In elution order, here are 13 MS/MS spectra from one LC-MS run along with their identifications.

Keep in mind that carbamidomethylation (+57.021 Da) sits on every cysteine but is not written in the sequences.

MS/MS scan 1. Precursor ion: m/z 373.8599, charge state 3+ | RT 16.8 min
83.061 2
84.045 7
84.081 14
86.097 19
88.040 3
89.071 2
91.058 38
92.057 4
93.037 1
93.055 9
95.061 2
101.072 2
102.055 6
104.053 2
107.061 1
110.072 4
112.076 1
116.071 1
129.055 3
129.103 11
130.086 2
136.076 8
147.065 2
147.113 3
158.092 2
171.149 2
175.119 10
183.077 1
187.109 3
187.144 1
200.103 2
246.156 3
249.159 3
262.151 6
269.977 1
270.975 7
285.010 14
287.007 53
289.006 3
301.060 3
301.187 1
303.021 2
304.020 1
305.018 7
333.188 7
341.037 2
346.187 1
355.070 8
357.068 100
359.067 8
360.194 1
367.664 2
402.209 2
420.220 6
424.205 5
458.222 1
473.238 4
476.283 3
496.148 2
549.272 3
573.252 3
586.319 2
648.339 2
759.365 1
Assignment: KDVDDATLSR
Est. probability: 0.90
Other possibilities: none found
Share of listed intensity explained: 14%; Backbone bonds with an ion: 5 of 9; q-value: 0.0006; Measured neutral mass: 1118.558 Da
Fragment annotation: 84.081 [immonium K-NH3] | 86.097 [immonium L/I] | 88.040 [immonium D] | 158.092 [y1-NH3] | 175.119 [y1] | 262.151 [y2] | 458.222 [b4] | 476.283 [y4] | 573.252 [b5] | 759.365 [y7-H2O]

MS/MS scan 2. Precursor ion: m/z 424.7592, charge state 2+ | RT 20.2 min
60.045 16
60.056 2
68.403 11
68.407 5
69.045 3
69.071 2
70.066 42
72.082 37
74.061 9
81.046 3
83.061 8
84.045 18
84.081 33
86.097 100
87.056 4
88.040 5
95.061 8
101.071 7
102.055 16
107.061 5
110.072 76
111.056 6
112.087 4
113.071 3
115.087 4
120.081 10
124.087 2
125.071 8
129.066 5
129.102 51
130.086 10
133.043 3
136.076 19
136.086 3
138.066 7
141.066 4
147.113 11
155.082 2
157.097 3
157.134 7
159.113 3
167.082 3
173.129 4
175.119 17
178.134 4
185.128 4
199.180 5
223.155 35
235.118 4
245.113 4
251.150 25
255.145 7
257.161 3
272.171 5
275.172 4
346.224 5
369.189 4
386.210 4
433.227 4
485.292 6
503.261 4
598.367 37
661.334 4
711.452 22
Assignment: HLLVNPR
Est. probability: 0.99
Other possibilities: none found
Share of listed intensity explained: 54%; Backbone bonds with an ion: 5 of 6; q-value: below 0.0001; Measured neutral mass: 847.504 Da
Fragment annotation: 70.066 [immonium P] | 72.082 [immonium V] | 86.097 [immonium L/I] | 87.056 [immonium N] | 110.072 [immonium H] | 112.087 [immonium R-NH3] | 175.119 [y1] | 223.155 [a2] | 251.150 [b2] | 255.145 [y2-NH3] | 272.171 [y2] | 346.224 [b3-H2O] | 369.189 [y3-NH3] | 386.210 [y3] | 598.367 [y5] | 711.452 [y6]

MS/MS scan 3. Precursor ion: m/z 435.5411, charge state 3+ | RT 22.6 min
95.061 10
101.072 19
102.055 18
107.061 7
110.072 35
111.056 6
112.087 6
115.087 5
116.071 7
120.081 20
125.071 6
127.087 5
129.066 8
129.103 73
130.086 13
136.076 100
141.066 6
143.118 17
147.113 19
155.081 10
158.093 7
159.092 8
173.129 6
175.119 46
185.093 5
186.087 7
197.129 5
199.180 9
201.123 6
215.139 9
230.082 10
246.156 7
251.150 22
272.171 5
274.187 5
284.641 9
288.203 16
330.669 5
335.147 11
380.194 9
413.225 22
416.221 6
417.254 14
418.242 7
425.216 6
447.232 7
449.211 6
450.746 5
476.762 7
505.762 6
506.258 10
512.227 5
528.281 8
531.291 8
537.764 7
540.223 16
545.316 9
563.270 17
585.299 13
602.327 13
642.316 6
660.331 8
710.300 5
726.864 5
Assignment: LHECYGQEIR
Est. probability: 0.99
Other possibilities: none found
Share of listed intensity explained: 41%; Backbone bonds with an ion: 6 of 9; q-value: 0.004; Measured neutral mass: 1303.601 Da
Fragment annotation: 101.072 [immonium Q] | 102.055 [immonium E] | 110.072 [immonium H] | 112.087 [immonium R-NH3] | 136.076 [immonium Y] | 158.093 [y1-NH3] | 175.119 [y1] | 251.150 [b2] | 288.203 [y2] | 380.194 [b3] | 512.227 [a4] | 528.281 [y4-NH3] | 540.223 [b4] | 585.299 [y5-NH3] | 602.327 [y5]

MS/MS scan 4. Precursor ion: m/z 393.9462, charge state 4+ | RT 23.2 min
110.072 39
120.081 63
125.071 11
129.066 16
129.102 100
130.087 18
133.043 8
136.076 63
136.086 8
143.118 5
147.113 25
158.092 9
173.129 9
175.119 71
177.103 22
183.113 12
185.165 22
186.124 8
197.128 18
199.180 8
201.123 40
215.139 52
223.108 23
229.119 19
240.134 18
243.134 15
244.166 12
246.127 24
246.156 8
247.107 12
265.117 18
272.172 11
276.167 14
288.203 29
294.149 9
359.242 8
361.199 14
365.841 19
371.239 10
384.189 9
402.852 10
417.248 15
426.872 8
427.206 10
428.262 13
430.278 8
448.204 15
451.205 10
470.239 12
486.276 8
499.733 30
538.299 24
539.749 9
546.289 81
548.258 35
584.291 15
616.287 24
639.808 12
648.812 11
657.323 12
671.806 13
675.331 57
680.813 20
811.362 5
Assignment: IVEYEKEMEKM(+15.99)K
Est. probability: 0.85
Other possibilities: IVEYEKEM(+15.99)EKMK - 0.15
Positional isomers that this scan does not fully resolve.
Share of listed intensity explained: 26%; Backbone bonds with an ion: 6 of 11; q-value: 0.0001; Measured neutral mass: 1571.756 Da
Fragment annotation, assuming the first: 129.102 [y1-H2O] | 130.087 [y1-NH3] | 136.076 [immonium Y] | 147.113 [y1] | 185.165 [a2] | 294.149 [y2] | 427.206 [b10+++] | 470.239 [y7++] | 584.291 [y9-CH4SO++] | 616.287 [y9++] | 648.812 [y10-CH4SO++] | 671.806 [y10-H2O++] | 680.813 [y10++] | 811.362 [y6]

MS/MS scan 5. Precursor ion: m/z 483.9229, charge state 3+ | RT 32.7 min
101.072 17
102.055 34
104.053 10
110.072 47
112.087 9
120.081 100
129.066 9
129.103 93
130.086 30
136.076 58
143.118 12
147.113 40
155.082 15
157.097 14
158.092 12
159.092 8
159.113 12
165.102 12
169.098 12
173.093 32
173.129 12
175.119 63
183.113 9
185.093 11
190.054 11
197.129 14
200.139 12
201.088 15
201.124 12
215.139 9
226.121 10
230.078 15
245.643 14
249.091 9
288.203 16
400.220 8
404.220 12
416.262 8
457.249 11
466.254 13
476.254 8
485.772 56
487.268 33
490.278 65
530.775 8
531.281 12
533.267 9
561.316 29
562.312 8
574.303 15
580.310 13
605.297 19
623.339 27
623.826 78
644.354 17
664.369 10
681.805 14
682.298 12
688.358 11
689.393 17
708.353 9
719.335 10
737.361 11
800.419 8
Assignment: QIKDGVTM(+15.99)APAFR
Est. probability: 0.90
Other possibilities: none found
Share of listed intensity explained: 26%; Backbone bonds with an ion: 4 of 12; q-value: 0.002; Measured neutral mass: 1448.747 Da
Fragment annotation: 101.072 [a1] | 104.053 [immonium M] | 112.087 [immonium R-NH3] | 120.081 [immonium F] | 158.092 [y1-NH3] | 175.119 [y1] | 245.643 [y4++] | 400.220 [internal KDGV] | 490.278 [y4] | 561.316 [y5] | 644.354 [y6-CH4SO] | 708.353 [y6]

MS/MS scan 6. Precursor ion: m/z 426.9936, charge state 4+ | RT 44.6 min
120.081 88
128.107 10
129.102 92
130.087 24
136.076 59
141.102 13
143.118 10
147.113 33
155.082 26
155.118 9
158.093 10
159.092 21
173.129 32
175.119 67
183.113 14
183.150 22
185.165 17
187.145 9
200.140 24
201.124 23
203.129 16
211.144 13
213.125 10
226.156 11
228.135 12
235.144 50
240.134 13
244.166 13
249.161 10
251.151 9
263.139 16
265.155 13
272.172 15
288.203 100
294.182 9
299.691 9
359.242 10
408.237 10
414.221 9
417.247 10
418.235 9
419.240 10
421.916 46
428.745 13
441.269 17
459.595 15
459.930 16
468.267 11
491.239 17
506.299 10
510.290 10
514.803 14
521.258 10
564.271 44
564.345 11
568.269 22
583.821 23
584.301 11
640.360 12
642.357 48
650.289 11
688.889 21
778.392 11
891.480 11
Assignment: TNLPIFKLKESCVR
Est. probability: 0.99
Other possibilities: none found
Share of listed intensity explained: 22%; Backbone bonds with an ion: 9 of 13; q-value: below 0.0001; Measured neutral mass: 1703.945 Da
Fragment annotation: 120.081 [immonium F] | 158.093 [y1-NH3] | 175.119 [y1] | 459.595 [y11+++] | 459.930 [y11+++ 13C] | 510.290 [y8++] | 521.258 [y4] | 583.821 [y9++] | 640.360 [y10++] | 650.289 [y5] | 688.889 [y11++] | 778.392 [y6] | 891.480 [y7]

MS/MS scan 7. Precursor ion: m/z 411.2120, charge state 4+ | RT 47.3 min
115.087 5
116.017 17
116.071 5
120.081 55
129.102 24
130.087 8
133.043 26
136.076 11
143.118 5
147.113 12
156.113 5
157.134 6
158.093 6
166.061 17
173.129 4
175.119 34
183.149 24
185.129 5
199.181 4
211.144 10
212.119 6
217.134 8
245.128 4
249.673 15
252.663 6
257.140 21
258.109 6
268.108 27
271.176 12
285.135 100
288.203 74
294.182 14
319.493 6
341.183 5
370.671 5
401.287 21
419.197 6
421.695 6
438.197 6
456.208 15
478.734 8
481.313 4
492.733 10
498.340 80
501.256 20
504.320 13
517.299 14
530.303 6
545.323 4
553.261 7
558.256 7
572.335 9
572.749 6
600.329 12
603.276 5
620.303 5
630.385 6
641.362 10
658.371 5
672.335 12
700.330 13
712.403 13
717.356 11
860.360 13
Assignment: FHPDKDPFCPILR
Est. probability: 0.99
Other possibilities: none found
Share of listed intensity explained: 60%; Backbone bonds with an ion: 8 of 12; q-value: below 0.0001; Measured neutral mass: 1640.819 Da
Fragment annotation: 120.081 [immonium F] | 133.043 [immonium C(cam)] | 158.093 [y1-NH3] | 175.119 [y1] | 183.149 [internal PI-CO] | 211.144 [internal PI] | 217.134 [internal PF-CO] | 245.128 [internal PF] | 249.673 [y4++] | 257.140 [a2] | 271.176 [y2-NH3] | 285.135 [b2] | 288.203 [y2] | 341.183 [internal PDK] | 370.671 [b6++] | 401.287 [y3] | 419.197 [b7++] | 456.208 [internal PDKD] | 481.313 [y4-NH3] | 492.733 [b8++] | 498.340 [y4] | 553.261 [internal PDKDP] | 572.749 [b9++] | 658.371 [y5] | 700.330 [internal PDKDPF]

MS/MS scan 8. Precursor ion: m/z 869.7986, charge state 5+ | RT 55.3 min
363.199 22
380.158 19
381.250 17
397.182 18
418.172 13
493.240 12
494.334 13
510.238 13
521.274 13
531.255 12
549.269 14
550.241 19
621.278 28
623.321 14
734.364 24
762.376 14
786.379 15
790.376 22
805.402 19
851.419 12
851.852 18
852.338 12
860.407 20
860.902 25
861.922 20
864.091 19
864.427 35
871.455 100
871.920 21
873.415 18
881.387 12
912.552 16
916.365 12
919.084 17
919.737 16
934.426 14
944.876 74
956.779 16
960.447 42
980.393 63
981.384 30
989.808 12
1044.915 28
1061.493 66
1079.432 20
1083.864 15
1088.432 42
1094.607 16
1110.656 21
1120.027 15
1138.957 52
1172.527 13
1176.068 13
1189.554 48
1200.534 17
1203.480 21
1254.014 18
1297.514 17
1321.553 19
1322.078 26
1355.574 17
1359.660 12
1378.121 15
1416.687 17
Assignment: LILDVEKTPTPLMANDSTETSEAGEEEEDHEGDSENKER
Est. probability: 0.90
Other possibilities: none found
Share of listed intensity explained: 30%; Backbone bonds with an ion: 15 of 38; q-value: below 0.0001; Measured neutral mass: 4343.957 Da
Fragment annotation: 762.376 [y6] | 851.852 [y14++] | 912.552 [b8] | 916.365 [y15++] | 934.426 [y8] | 944.876 [y16++] | 980.393 [y17++] | 1044.915 [y18++] | 1079.432 [y19-H2O++] | 1088.432 [y19++] | 1110.656 [b10] | 1138.957 [y20++] | 1200.534 [y10] | 1203.480 [y21++] | 1254.014 [y22++] | 1297.514 [y23++]

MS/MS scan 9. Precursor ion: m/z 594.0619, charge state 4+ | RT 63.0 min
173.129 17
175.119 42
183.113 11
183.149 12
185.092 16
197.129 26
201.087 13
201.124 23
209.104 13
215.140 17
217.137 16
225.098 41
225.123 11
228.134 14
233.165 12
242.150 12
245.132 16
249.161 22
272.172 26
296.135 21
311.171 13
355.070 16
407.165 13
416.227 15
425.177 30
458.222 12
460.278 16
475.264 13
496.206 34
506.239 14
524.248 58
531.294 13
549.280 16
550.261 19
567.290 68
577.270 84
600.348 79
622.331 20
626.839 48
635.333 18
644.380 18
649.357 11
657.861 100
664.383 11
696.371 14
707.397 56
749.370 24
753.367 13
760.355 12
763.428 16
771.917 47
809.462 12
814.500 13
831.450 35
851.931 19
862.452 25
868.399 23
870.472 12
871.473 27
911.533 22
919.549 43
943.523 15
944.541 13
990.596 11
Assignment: QIQSLTCEVDGLRGTNEALLR
Est. probability: 0.90
Other possibilities: none found
Share of listed intensity explained: 23%; Backbone bonds with an ion: 7 of 20; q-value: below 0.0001; Measured neutral mass: 2372.218 Da
Fragment annotation: 175.119 [y1] | 225.123 [b2-NH3] | 242.150 [b2] | 600.348 [y11++] | 657.861 [y12++] | 707.397 [y13++] | 771.917 [y14++] | 851.931 [y15++]

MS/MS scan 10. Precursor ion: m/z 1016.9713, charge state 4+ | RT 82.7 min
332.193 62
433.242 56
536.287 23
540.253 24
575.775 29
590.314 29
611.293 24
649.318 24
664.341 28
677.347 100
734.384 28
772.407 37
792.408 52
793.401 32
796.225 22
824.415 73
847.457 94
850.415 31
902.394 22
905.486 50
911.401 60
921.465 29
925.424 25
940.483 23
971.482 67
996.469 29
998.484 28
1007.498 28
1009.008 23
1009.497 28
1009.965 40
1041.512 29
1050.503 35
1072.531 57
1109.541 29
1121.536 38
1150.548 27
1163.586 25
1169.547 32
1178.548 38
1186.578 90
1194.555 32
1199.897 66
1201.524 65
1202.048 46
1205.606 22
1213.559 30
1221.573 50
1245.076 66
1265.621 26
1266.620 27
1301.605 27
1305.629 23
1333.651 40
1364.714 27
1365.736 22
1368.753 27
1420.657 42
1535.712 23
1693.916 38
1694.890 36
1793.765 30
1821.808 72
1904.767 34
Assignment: (+42.01)-AEPQPPSGGLTDEAALSCCSDADPSTKDFLLQQTM(+15.99)LR
Est. probability: 0.90
Other possibilities: none found
Share of listed intensity explained: 25%; Backbone bonds with an ion: 12 of 36; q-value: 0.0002; Measured neutral mass: 4063.856 Da
Fragment annotation: 536.287 [y4] | 664.341 [y5] | 792.408 [y6] | 847.457 [y14++] | 905.486 [y7] | 940.483 [y16++] | 1041.512 [y18++] | 1121.536 [y19++] | 1169.547 [y20-CH4SO++] | 1199.897 [y33+++] | 1201.524 [y20++] | 1245.076 [y21++] | 1301.605 [y22++] | 1693.916 [y14]

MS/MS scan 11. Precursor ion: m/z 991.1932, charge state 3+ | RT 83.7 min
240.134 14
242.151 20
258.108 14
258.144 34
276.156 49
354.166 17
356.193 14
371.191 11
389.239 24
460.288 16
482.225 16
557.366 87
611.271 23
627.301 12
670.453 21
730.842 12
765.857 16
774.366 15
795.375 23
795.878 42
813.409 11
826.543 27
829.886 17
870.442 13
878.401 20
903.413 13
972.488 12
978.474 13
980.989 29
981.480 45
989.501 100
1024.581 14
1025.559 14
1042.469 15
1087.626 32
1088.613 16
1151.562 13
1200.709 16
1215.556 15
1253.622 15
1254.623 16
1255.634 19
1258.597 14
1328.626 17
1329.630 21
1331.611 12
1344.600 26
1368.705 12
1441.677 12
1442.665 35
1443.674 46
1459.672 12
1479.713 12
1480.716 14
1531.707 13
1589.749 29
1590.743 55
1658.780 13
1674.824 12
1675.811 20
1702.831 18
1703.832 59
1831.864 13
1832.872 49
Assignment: ALGNICYDSHSLQAQLINM(+15.99)GVIPTLVK
Est. probability: 0.90
Other possibilities: none found
Share of listed intensity explained: 21%; Backbone bonds with an ion: 11 of 26; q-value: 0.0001; Measured neutral mass: 2970.558 Da
Fragment annotation: 242.151 [b3] | 356.193 [b4] | 557.366 [y5] | 670.453 [y6] | 765.857 [b14++] | 774.366 [b7-H2O] | 826.543 [y8] | 829.886 [b15++] | 1087.626 [y10] | 1151.562 [b21++] | 1200.709 [y11] | 1331.611 [b12] | 1459.672 [b13] | 1658.780 [b15]

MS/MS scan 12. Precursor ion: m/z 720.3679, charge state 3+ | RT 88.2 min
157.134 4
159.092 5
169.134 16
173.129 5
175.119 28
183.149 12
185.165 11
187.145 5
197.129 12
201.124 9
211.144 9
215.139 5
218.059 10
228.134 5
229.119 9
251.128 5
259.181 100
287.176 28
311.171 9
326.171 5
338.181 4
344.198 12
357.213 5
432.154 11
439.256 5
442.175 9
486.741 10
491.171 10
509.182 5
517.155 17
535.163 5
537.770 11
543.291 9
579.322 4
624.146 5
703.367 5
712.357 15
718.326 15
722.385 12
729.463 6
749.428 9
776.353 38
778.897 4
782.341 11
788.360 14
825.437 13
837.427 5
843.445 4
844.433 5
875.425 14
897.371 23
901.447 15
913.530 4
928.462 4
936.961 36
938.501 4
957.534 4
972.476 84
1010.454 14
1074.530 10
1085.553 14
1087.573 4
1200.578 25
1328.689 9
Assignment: TLLQQLDCLDQEREELR
Est. probability: 0.90
Other possibilities: none found
Share of listed intensity explained: 25%; Backbone bonds with an ion: 6 of 16; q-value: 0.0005; Measured neutral mass: 2158.082 Da
Fragment annotation: 175.119 [y1] | 187.145 [a2] | 197.129 [b2-H2O] | 215.139 [b2] | 439.256 [b4-NH3] | 537.770 [y8++] | 788.360 [y12++] | 972.476 [b8] | 1074.530 [y8] | 1085.553 [b9] | 1200.578 [b10]

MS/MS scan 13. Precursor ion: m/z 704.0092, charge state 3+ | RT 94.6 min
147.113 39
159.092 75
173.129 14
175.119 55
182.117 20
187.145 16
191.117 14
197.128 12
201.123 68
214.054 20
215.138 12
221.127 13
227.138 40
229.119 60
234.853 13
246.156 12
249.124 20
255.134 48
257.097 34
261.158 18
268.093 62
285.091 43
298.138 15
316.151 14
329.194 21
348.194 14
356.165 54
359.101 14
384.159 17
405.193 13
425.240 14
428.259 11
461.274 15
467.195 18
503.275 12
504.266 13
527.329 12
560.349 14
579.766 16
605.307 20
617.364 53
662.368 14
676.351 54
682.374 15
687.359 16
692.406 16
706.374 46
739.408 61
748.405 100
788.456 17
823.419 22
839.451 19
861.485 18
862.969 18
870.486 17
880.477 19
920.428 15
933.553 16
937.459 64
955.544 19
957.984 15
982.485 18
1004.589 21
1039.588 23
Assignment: FAWVEADGVNCIMGVLSNK
Est. probability: 0.99
Other possibilities: none found
Share of listed intensity explained: 26%; Backbone bonds with an ion: 10 of 18; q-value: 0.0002; Measured neutral mass: 2109.006 Da
Fragment annotation: 147.113 [y1] | 159.092 [immonium W] | 191.117 [a2] | 261.158 [y2] | 348.194 [y3] | 405.193 [b3] | 461.274 [y4] | 504.266 [b4] | 560.349 [y5] | 617.364 [y6] | 748.405 [y7] | 861.485 [y8] | 937.459 [y17-H2O++]

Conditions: Species in the dataset: Homo sapiens and Mus musculus. PSD fractionation (sucrose/Triton/deoxycholate) or antibody immunoprecipitation from cortex lysate; SDS-PAGE, gel slices trypsin-digested, peptides extracted, stage-tip desalting; nanoLC (EASY-nLC1200) on Q Exactive Plus Orbitrap. Sample conditions: strain: hiPSC-derived induced neurons; material: induced neurons; time: 3 weeks; extract: postsynaptic density fraction. Protein cleavage by trypsin. Dissociation method: HCD.